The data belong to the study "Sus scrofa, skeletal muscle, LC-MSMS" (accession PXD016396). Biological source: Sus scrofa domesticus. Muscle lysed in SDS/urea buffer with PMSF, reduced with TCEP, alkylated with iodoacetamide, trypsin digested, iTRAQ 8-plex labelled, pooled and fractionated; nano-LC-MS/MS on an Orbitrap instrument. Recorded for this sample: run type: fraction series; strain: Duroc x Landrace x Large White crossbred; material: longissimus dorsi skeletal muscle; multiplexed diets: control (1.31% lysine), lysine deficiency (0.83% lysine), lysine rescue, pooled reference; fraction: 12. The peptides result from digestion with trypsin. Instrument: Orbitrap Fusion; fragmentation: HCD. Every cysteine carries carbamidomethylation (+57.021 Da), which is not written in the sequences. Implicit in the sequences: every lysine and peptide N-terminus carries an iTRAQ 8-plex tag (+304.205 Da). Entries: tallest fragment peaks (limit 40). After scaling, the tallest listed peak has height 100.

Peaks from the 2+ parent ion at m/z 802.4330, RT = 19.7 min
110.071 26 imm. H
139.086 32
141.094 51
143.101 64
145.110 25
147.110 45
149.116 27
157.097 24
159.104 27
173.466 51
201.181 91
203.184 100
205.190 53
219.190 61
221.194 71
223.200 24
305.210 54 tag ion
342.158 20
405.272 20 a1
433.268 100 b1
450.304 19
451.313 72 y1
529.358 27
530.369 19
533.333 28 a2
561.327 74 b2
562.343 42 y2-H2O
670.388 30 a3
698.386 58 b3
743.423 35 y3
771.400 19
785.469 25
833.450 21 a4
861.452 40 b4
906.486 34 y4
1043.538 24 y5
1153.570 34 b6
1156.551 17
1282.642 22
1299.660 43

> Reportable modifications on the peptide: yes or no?
No, nothing to report.

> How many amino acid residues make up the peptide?
Residue count: 7.

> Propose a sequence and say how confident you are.
QQHYYEK (98%)

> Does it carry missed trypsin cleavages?
No missed cleavages.

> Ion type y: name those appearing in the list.
y1, y3, y4 and y5.

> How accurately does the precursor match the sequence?
The calculated value is m/z 802.4381, and the resulting error is -6.3 ppm.

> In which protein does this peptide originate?
Glycogen phosphorylase, muscle form (PYGM, P00489, Oryctolagus cuniculus), residues 72 to 78; the same sequence is also encoded elsewhere (other genes: 11).